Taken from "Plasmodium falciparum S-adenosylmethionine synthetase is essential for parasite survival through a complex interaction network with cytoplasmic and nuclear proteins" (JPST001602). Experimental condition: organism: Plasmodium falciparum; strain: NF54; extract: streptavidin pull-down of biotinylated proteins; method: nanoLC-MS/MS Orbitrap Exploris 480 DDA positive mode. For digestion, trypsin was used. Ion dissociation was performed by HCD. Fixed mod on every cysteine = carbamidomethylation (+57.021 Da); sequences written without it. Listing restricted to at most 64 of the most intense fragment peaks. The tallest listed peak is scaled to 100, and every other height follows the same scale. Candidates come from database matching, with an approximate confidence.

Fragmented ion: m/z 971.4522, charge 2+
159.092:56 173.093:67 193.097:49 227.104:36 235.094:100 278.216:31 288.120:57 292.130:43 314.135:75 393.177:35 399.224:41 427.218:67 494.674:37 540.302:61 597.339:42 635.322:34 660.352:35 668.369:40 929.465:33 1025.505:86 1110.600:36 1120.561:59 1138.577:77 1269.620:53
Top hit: SPELIGAGDQGIMFGYATD, probability 90%
Precursor mass error: +3.7 ppm
Matched intensity: 72%
Cleavages seen: 8 of 18
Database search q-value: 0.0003
Termini: one end was not made by the enzyme
Order not shown by the fragments: S1-E3, G6-A7, G8-G11, F14-A17, T18-D19
Annotation: 173.093 is internal-AT, 227.104 is internal-PE, 235.094 is y2, 288.120 is y3-18, 292.130 is internal-GYA, 314.135 is b3, 393.177 is internal-GYAT, 399.224 is a4, 427.218 is b4, 540.302 is b5, 668.369 is b7, 1025.505 is b11, 1120.561 is b12-18, 1138.577 is b12, 1269.620 is b13